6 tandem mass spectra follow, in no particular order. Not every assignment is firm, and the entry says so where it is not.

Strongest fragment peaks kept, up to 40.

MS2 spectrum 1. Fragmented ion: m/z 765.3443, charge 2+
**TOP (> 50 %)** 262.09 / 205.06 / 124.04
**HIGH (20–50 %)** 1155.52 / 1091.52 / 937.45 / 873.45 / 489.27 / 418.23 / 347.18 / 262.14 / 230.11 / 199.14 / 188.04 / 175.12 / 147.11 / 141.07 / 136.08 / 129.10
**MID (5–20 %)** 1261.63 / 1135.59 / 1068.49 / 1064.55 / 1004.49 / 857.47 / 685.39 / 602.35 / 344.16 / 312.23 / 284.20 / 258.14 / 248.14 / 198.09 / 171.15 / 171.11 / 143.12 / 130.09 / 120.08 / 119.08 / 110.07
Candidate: GM[Oxidation]GLSMGM[Oxidation]MLAGVDK
Chance of being right: 50%
Runners-up: GM[Oxidation]GLSMGMM[Oxidation]LAGVDK (45%)
Observed mass: 1528.674 Da
Fragment ions (top candidate): 262.09 = b3, 205.06 = b2, 418.23 = y4, 1091.52 = y11-CH4SO, 262.14 = y2, 873.45 = y9-CH4SO, 937.45 = y9, 489.27 = y5, 147.11 = y1, 129.10 = y1-H2O, 141.07 = b2-CH4SO, 1155.52 = y11, 1004.49 = y10-CH4SO, 602.35 = y6, 258.14 = int. GLS, 198.09 = b3-CH4SO, 1068.49 = y10, 130.09 = y1-NH3, 1261.63 = y13-CH4SO

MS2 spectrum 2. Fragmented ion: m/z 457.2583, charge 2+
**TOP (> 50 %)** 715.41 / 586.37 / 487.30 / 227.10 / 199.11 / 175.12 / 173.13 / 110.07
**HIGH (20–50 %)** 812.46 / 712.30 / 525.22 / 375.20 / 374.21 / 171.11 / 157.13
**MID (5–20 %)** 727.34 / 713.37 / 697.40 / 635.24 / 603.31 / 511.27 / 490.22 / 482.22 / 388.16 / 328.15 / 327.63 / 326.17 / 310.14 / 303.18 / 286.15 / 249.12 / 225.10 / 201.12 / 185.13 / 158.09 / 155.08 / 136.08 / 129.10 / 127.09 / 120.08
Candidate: TPEVLAQR
Chance of being right: 99%
Observed mass: 912.502 Da
Fragment ions: 715.41 = y6, 586.37 = y5, 175.12 = y1, 487.30 = y4, 199.11 = b2, 227.10 = int. PE, 157.13 = int. LA-CO, 812.46 = y7, 171.11 = a2, 374.21 = y3, 328.15 = b3, 697.40 = y6-H2O, 326.17 = int. PEV, 158.09 = y1-NH3, 185.13 = int. LA, 286.15 = y2-NH3, 310.14 = b3-H2O, 303.18 = y2

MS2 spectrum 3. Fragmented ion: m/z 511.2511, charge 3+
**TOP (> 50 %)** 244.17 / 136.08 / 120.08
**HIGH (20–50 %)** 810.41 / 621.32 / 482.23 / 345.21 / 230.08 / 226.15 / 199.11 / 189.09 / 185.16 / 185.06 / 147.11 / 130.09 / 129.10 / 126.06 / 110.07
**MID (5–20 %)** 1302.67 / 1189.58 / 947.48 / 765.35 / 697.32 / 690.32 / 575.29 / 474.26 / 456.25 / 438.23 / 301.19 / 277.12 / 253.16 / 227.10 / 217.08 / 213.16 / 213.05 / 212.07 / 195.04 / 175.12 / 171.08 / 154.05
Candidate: DNLRPEGEFETPK
Chance of being right: 99%
Observed mass: 1530.731 Da
Fragment ions: 120.08 = imm(F), 244.17 = y2, 129.10 = y1-H2O, 147.11 = y1, 482.23 = b4-NH3, 621.32 = y5, 230.08 = b2, 345.21 = y3, 130.09 = y1-NH3, 226.15 = y2-H2O, 199.11 = int. TP, 1302.67 = y11, 227.10 = int. PE, 1189.58 = y10, 456.25 = y4-H2O, 213.05 = b2-NH3, 765.35 = b7-NH3, 474.26 = y4, 277.12 = int. EF, 212.07 = b2-H2O

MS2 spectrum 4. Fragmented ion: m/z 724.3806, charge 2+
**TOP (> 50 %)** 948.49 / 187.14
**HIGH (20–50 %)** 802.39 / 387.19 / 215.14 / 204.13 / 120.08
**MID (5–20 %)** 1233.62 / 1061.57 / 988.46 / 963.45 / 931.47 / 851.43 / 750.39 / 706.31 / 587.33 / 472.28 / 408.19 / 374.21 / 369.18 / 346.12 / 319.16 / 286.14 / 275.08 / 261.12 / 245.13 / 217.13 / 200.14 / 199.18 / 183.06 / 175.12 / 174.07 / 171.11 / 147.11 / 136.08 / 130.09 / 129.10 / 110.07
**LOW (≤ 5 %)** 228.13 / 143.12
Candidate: TLGDIPTYGLAGNR
Chance of being right: 99%
Observed mass: 1446.747 Da
Fragment ions: 948.49 = y9, 187.14 = a2, 215.14 = b2, 387.19 = b4, 136.08 = imm(Y), 175.12 = y1, 1233.62 = y12, 286.14 = int. LGD, 1061.57 = y10, 750.39 = y7, 369.18 = b4-H2O, 587.33 = y6, 171.11 = int. LG, 851.43 = y8, 931.47 = y9-NH3, 143.12 = int. LG-CO

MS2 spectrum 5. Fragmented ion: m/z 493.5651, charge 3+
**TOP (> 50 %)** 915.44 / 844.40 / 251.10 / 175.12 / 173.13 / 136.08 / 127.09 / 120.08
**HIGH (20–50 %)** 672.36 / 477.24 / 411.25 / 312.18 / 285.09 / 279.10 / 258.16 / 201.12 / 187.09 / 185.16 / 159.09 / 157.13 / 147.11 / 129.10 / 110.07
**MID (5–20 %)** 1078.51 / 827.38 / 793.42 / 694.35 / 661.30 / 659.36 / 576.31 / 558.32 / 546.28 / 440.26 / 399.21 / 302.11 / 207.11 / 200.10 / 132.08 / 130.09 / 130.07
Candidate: VWDYAGDNFVHR
Chance of being right: 99%
Observed mass: 1477.673 Da
Fragment ions: 251.10 = int. DY-CO, 120.08 = imm(F), 136.08 = imm(Y), 175.12 = y1, 844.40 = y7, 915.44 = y8, 312.18 = y2, 110.07 = imm(H), 159.09 = imm(W), 672.36 = y5, 279.10 = int. DY, 258.16 = a2, 411.25 = y3, 302.11 = int. WD, 1078.51 = y9, 558.32 = y4, 827.38 = y7-NH3

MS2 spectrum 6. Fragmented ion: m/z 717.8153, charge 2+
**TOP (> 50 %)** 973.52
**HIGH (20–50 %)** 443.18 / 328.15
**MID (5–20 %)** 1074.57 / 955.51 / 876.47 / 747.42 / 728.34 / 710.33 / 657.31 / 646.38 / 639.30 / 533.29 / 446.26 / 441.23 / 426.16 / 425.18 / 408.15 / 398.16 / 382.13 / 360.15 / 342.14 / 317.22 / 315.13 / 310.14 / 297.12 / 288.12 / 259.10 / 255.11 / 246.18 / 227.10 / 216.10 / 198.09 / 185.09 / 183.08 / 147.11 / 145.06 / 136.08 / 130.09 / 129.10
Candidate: QDYTYTC[Carbamidomethyl]DQLK
Chance of being right: 60%
Runners-up: something unlisted (40%)
Observed mass: 1433.616 Da
Fragment ions: 147.11 = y1, 216.10 = a2, 136.08 = imm(Y), 130.09 = y1-NH3, 129.10 = y1-H2O

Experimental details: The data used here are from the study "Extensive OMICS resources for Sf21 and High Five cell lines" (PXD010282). The study's record names Spodoptera frugiperda and Trichoplusia ni. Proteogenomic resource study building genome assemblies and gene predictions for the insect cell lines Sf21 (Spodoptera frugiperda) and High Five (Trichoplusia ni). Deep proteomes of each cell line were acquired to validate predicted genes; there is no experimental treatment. Digestion was done with trypsin. Fragment peaks have been charge-reduced to 1+ wherever their charge could be determined.